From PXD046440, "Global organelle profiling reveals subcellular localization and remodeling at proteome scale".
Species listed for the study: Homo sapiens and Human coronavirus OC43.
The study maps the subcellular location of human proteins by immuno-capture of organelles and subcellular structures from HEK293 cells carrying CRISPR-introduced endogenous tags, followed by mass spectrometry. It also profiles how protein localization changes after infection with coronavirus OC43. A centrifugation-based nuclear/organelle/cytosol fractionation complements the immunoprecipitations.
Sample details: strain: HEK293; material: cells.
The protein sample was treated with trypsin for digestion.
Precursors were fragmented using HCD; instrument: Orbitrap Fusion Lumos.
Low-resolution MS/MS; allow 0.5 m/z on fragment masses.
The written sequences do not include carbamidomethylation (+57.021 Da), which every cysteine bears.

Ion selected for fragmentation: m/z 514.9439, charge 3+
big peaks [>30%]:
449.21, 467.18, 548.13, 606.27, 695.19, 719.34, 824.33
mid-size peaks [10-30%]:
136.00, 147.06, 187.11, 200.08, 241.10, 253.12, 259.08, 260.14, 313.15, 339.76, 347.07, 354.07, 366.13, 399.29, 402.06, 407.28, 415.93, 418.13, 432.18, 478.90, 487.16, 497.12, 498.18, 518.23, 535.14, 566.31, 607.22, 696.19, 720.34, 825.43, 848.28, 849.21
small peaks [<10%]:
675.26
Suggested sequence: DHLTVEELAQFLK (prob. 99%)
Matched intensity: 69%; Bonds covered: 11 of 12; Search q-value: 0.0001; Organism: Homo sapiens; Precursor neutral mass: 1541.810 Da; Residues the ladder does not order: D1-H2
Ions assigned:
y1: 147.06
b2: 253.12
y2: 260.14
b3: 366.13
y3: 407.28
b4-H2O: 449.21
b4: 467.18
y4-NH3: 518.23
y4: 535.14
b5-H2O: 548.13
b5: 566.31
y5: 606.27
y5 M+1: 607.22
b6: 695.19
b6 M+1: 696.19
y6: 719.34
y6 M+1: 720.34
b7: 824.33
b7 M+1: 825.43
y7: 848.28
y7 M+1: 849.21